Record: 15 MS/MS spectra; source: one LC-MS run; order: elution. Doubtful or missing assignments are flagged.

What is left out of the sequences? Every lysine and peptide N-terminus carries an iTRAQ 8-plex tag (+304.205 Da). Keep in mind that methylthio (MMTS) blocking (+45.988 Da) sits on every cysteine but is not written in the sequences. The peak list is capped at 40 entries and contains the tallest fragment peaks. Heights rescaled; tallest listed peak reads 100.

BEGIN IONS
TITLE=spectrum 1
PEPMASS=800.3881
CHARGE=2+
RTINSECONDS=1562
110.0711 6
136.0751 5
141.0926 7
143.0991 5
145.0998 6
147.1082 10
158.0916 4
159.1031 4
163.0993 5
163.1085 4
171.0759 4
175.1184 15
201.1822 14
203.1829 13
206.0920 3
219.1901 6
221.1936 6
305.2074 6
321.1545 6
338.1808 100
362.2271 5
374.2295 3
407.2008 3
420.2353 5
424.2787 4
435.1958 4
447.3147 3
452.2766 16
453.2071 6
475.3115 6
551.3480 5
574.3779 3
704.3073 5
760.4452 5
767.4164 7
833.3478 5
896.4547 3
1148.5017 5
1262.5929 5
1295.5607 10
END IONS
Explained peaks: 175.1184 y1; 338.1808 y2; 453.2071 y3; 704.3073 y5; 833.3478 y6; 1148.5017 y9; 452.2766 b1; 551.3480 b2; 767.4164 b4; 896.4547 b5; 1262.5929 b8; 158.0916 y1-NH3; 321.1545 y2-NH3; 435.1958 y3-H2O; 424.2787 a1; 110.0711 H immonium; 136.0751 Y immonium
Best match: FVTDEHNN(+0.98)YR (99%)
Elemental formula: C63[13C]7H102N19[15N]O23
Calculated mass: 1598.7632 Da
Protein match: GLIPR1-like protein 1 (GLIPR1L1, A0A0V1ECP8)
Measured neutral mass: 1598.762 Da

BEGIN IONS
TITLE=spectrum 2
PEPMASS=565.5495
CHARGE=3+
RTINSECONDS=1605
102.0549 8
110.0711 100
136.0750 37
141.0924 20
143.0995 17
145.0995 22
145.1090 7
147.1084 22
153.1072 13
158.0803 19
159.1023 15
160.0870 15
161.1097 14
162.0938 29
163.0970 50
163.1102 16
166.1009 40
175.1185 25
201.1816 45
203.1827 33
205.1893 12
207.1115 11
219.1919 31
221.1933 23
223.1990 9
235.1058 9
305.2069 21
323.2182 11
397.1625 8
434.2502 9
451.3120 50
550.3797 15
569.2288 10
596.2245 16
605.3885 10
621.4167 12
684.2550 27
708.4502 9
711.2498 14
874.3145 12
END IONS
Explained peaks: 175.1185 y1; 596.2245 y5; 711.2498 y6; 874.3145 y7; 569.2288 b2; 684.2550 b3; 110.0711 H immonium; 136.0750 Y immonium
Best match: CDN(+0.98)HYDCSGQR (99%)
Elemental formula: C58[13C]7H99N20[15N]O24S4
Calculated mass: 1693.6260 Da
Measured neutral mass: 1693.627 Da

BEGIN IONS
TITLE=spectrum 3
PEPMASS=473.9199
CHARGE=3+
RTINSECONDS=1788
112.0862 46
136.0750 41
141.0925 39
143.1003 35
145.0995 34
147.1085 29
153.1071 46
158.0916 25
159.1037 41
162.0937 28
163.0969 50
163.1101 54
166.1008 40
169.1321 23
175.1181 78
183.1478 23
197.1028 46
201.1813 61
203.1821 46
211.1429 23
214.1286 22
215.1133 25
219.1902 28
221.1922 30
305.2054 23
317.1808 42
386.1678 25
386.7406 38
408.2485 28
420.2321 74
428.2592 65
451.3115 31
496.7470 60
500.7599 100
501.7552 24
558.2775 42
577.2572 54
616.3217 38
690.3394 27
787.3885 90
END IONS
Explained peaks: 175.1181 y1; 428.2592 y4; 577.2572 y5; 690.3394 y6; 787.3885 y7; 500.7599 y9²⁺; 420.2321 b1; 317.1808 b3²⁺; 496.7470 b6²⁺; 158.0916 y1-NH3; 214.1286 y2-H2O; 215.1133 y2-NH3; 616.3217 b3-NH3; 112.0862 R-NH3 immonium
Best match: N(+0.98)GRPLCPVGR (99%)
Elemental formula: C52[13C]7H102N19[15N]O16S2
Calculated mass: 1418.7429 Da
Protein match: ADP-ribose pyrophosphatase, mitochondrial (NUDT9, A0A0V1FPS7)
Measured neutral mass: 1418.738 Da

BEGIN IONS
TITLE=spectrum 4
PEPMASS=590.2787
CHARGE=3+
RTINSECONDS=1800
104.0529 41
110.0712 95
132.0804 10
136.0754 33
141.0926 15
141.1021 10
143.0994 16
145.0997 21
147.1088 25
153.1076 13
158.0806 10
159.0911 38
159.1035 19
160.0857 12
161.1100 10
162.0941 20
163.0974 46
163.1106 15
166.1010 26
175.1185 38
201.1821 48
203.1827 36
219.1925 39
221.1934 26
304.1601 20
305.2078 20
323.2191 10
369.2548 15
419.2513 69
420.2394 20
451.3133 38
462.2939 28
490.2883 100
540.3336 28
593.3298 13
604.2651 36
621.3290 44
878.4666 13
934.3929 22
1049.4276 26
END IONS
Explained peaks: 175.1185 y1; 304.1601 y2; 604.2651 y5; 934.3929 y8; 1049.4276 y9; 419.2513 b1; 490.2883 b2; 621.3290 b3; 462.2939 a2; 593.3298 a3; 104.0529 M immonium; 159.0911 W immonium
Best match: NAMVN(+0.98)GSWGNEER (90%)
Elemental formula: C66[13C]7H113N22[15N]O26S
Calculated mass: 1767.8153 Da
Measured neutral mass: 1767.814 Da

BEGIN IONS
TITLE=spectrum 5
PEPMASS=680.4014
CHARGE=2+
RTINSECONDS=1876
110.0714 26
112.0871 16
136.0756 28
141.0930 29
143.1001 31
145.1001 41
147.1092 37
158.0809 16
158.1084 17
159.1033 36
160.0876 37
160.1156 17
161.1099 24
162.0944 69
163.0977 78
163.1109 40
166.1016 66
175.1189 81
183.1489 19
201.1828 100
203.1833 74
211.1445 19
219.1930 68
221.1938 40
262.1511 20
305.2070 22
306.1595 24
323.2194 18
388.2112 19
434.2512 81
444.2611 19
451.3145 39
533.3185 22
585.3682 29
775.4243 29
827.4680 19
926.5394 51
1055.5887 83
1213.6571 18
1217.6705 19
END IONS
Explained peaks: 175.1189 y1; 262.1511 y2; 585.3682 y5; 827.4680 y7; 926.5394 y8; 434.2512 b1; 533.3185 b2; 775.4243 b4; 112.0871 R-NH3 immonium
Best match: EVQNPLISR (90%)
Elemental formula: C52[13C]7H102N17[15N]O18
Calculated mass: 1358.7825 Da
Measured neutral mass: 1358.788 Da

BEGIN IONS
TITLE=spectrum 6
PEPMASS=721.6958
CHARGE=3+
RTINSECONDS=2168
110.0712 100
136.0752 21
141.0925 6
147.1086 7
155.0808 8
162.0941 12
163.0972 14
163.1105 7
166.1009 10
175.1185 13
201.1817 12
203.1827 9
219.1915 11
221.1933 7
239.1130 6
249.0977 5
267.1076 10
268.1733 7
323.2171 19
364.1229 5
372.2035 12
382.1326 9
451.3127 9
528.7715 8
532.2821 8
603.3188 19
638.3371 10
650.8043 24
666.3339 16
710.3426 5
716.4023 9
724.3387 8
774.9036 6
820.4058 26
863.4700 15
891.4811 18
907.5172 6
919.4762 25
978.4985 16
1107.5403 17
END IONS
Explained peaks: 175.1185 y1; 532.2821 y5; 603.3188 y6; 716.4023 y7; 863.4700 y8; 978.4985 y9; 1107.5403 y10; 666.3339 b3; 820.4058 b5; 919.4762 b6; 528.7715 b7²⁺; 650.8043 b9²⁺; 724.3387 b10²⁺; 638.3371 a3; 891.4811 a6; 155.0808 PG internal; 239.1130 HE-CO internal; 249.0977 HE-H2O internal; 267.1076 HE internal; 364.1229 HED-H2O internal; 382.1326 HED internal; 110.0712 H immonium; 136.0752 Y immonium
Best match: Q(-17.03)SYPGVHEDFIAAASQR (70%)
Measured neutral mass: 2162.066 Da

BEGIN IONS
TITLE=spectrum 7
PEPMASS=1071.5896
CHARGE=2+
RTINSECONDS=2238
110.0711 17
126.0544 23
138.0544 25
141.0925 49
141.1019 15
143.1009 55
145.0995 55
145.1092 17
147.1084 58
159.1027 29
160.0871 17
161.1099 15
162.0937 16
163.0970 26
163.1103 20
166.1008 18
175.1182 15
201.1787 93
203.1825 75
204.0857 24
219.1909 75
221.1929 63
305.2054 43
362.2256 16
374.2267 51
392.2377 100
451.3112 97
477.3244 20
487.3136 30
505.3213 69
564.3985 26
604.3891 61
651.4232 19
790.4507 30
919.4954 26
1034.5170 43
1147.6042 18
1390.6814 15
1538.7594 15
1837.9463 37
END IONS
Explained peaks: 451.3112 y1; 564.3985 y2; 651.4232 y3; 1538.7594 y11; 392.2377 b1; 505.3213 b2; 604.3891 b3; 790.4507 b5; 919.4954 b6; 1034.5170 b7; 1147.6042 b8; 1390.6814 b10; 487.3136 b2-H2O; 477.3244 a2
Best match: SIVGEEN(+0.98)LNETSLK (99%)
Elemental formula: C78[13C]14H156N22[15N]2O33
Calculated mass: 2141.1677 Da
Protein match: ADP-ribose pyrophosphatase, mitochondrial (Nudt9, A0A0V1F0D3)
Measured neutral mass: 2141.165 Da

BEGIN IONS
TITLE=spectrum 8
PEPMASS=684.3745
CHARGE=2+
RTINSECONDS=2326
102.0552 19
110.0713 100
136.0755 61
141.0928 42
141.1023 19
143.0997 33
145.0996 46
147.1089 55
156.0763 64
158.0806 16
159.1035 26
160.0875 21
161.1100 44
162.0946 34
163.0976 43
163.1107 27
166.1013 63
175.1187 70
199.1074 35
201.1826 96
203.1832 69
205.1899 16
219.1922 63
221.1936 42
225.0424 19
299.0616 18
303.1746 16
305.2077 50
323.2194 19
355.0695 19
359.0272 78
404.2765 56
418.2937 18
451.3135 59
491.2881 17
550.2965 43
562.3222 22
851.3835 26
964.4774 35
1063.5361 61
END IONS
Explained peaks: 175.1187 y1; 550.2965 y4; 851.3835 y7; 964.4774 y8; 404.2765 b1; 102.0552 E immonium
Best match: VLGEN(+0.98)EFVR (70%)
Measured neutral mass: 1366.734 Da

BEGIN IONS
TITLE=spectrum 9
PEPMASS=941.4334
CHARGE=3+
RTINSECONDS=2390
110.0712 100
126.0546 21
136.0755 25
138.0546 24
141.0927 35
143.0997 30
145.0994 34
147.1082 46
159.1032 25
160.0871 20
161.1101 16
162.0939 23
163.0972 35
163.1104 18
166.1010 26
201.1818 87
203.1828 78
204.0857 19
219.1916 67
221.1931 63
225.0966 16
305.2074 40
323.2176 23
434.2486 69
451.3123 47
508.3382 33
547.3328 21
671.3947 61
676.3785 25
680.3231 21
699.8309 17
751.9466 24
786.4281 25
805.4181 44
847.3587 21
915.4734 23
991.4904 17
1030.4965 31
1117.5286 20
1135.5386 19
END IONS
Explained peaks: 451.3123 y1; 508.3382 y2; 671.3947 y3; 786.4281 y4; 915.4734 y5; 1030.4965 y6; 434.2486 b1; 547.3328 b2; 676.3785 b3; 805.4181 b4; 991.4904 b5; 1135.5386 b7; 680.3231 b9²⁺; 847.3587 b12²⁺; 1117.5286 b7-H2O; 699.8309 b10-H2O²⁺; 225.0966 SH internal; 110.0712 H immonium; 136.0755 Y immonium; 305.2074 intact tag
Best match: EIEEWGSHSGCQVN(+0.98)EN(+0.98)YGK (95%)
Elemental formula: C106[13C]14H180N30[15N]2O42S2
Calculated mass: 2821.2785 Da
Measured neutral mass: 2821.278 Da

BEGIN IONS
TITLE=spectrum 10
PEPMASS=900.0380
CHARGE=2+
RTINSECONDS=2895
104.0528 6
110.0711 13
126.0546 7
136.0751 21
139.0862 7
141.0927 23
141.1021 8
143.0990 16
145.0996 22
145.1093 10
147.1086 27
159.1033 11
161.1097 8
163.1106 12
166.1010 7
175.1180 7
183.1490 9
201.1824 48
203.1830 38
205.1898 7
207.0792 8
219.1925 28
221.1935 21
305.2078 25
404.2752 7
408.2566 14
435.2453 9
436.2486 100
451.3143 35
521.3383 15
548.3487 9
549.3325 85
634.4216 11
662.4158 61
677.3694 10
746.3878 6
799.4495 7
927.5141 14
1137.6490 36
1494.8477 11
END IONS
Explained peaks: 451.3143 y1; 799.4495 y4; 927.5141 y6; 1137.6490 y8; 436.2486 b1; 549.3325 b2; 662.4158 b3; 408.2566 a1; 521.3383 a2; 634.4216 a3; 104.0528 M immonium; 305.2078 intact tag
Best match: MLLPIGASNFK (99%)
Elemental formula: C69[13C]14H139N19[15N]2O20S
Calculated mass: 1798.0636 Da
Protein match: Enolase (enol-1, A0A0V1F7F2)
Measured neutral mass: 1798.061 Da

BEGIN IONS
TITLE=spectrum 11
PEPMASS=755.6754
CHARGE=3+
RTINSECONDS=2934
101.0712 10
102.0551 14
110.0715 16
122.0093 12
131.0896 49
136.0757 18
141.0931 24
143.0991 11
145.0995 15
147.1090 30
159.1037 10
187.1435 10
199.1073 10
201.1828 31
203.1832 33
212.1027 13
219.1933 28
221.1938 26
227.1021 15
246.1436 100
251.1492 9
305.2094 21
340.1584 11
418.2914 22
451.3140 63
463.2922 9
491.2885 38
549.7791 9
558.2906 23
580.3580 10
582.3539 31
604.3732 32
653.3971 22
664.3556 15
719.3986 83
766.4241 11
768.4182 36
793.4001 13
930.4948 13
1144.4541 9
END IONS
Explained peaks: 766.4241 y7; 418.2914 b1; 664.3556 b3; 793.4001 b4; 1144.4541 b7; 101.0712 Q immonium; 102.0551 E immonium; 110.0715 H immonium; 305.2094 intact tag
Best match: LMDECSDEPEIQAHLGQ (70%)
Measured neutral mass: 2264.004 Da

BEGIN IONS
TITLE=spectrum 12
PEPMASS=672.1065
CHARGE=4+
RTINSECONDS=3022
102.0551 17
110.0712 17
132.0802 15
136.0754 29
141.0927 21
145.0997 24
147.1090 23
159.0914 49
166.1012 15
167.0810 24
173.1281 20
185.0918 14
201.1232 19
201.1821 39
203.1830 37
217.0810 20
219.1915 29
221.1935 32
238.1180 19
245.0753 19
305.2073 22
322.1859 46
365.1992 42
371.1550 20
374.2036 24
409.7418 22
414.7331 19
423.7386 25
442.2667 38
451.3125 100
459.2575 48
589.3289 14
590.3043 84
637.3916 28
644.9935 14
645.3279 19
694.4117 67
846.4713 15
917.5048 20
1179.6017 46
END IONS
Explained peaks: 451.3125 y1; 637.3916 y2; 694.4117 y3; 442.2667 b1; 589.3289 b2; 374.2036 b4²⁺; 846.4713 b5; 423.7386 b5²⁺; 917.5048 b6; 459.2575 b6²⁺; 1179.6017 b8; 590.3043 b8²⁺; 365.1992 b4-H2O²⁺; 414.7331 b5-H2O²⁺; 167.0810 PS-H2O internal; 173.1281 TV-CO internal; 185.0918 PS internal; 201.1232 TV internal; 217.0810 N(+0.98)E-CO internal; 245.0753 N(+0.98)E internal; 371.1550 DPSA internal; 102.0551 E immonium; 110.0712 H immonium; 159.0914 W immonium; 305.2073 intact tag
Best match: HFGTVAFDPSAN(+0.98)ELSLGWK (85%) / HFGTVAFDPSANELSLGWK with an M+1 precursor (5%)
The 1 Da shift has two readings: isotope or deamidation.
Elemental formula: C110[13C]14H185N29[15N]2O35
Calculated mass: 2684.4060 Da
Measured neutral mass: 2684.397 Da

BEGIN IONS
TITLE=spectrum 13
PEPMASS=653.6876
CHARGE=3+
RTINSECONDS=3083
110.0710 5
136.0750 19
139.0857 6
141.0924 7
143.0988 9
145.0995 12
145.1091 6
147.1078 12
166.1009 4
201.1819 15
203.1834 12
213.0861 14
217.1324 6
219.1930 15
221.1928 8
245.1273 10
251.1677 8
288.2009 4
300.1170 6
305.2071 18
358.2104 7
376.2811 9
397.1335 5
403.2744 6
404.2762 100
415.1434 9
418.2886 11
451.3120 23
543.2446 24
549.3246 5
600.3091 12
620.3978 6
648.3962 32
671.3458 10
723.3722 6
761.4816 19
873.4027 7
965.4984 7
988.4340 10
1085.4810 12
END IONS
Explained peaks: 451.3120 y1; 600.3091 y2; 671.3458 y3; 873.4027 y5; 988.4340 y6; 1085.4810 y7; 543.2446 y7²⁺; 404.2762 b1; 648.3962 b3; 761.4816 b4; 376.2811 a1; 620.3978 a3; 213.0861 PN(+0.98) internal; 217.1324 PF-CO internal; 245.1273 PF internal; 300.1170 PN(+0.98)S internal; 358.2104 PFL internal; 415.1434 PN(+0.98)SD internal; 305.2071 intact tag
Best match: VPFLLPN(+0.98)SDACK (90%)
Elemental formula: C74[13C]14H143N19[15N]2O24S2
Calculated mass: 1958.0467 Da
Measured neutral mass: 1958.041 Da

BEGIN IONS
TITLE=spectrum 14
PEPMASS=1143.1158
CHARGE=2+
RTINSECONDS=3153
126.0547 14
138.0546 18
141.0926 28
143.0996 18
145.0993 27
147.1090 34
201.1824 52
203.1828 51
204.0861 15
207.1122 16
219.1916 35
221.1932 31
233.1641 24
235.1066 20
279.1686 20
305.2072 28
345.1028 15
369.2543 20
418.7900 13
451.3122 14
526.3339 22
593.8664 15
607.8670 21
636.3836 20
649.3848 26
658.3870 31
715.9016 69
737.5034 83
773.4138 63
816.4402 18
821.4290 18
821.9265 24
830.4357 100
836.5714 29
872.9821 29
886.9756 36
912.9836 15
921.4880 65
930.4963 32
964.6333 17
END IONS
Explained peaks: 279.1686 y2; 737.5034 b1; 836.5714 b2; 964.6333 b4; 658.3870 b7²⁺; 715.9016 b8²⁺; 773.4138 b9²⁺; 830.4357 b10²⁺; 886.9756 b11²⁺; 930.4963 b12²⁺; 649.3848 b7-H2O²⁺; 821.4290 b10-H2O²⁺; 821.9265 b10-NH3²⁺; 921.4880 b12-H2O²⁺; 207.1122 SF-CO internal; 235.1066 SF internal; 345.1028 N(+0.98)DN internal; 305.2072 intact tag
Best match: KVGASYTN(+0.98)DNLSFLF (98%)
Elemental formula: C91[13C]14H161N23[15N]2O31
Calculated mass: 2284.2201 Da
Measured neutral mass: 2284.217 Da

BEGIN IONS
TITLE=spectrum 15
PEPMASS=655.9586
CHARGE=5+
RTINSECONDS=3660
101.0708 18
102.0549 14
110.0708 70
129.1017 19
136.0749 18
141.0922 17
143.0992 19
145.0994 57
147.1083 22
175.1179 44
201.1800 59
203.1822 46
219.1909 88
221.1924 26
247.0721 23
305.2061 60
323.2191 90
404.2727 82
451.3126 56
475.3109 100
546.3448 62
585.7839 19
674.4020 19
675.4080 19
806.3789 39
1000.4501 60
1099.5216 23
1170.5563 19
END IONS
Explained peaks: 175.1179 y1; 806.3789 y7; 1000.4501 y9; 1099.5216 y10; 1170.5563 y11; 585.7839 y11²⁺; 404.2727 b1; 475.3109 b2; 546.3448 b3; 674.4020 b4; 101.0708 Q immonium; 102.0549 E immonium; 110.0708 H immonium
Best match: VAAQLKEEGVN(+0.98)MIIAVGHSGIQMDR (60%) / VAAQLKEEGVNMIIAVGHSGIQMDR with an M+1 precursor (20%) / VAAQ(+0.98)LKEEGVNMIIAVGHSGIQMDR (10%)
The 1 Da shift has two readings: isotope or deamidation.
Measured neutral mass: 3274.757 Da

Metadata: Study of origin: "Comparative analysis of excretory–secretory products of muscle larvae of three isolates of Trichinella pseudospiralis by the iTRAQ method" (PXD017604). Taxonomy: Trichinella pseudospiralis. Excretory-secretory products of muscle larvae from three geographic isolates of Trichinella pseudospiralis (Russia, USA, Australia) were compared by iTRAQ-based quantitative proteomics. Each isolate was labelled with two iTRAQ channels, and all six were pooled, so every run holds all isolates. Experimental condition: material: excretory-secretory products of muscle larvae; time: muscle larva stage; isolates mixed: USA, Australia, Russia (2 channels each). The proteins underwent trypsin digestion. Tandem mass spectra were obtained on Q Exactive.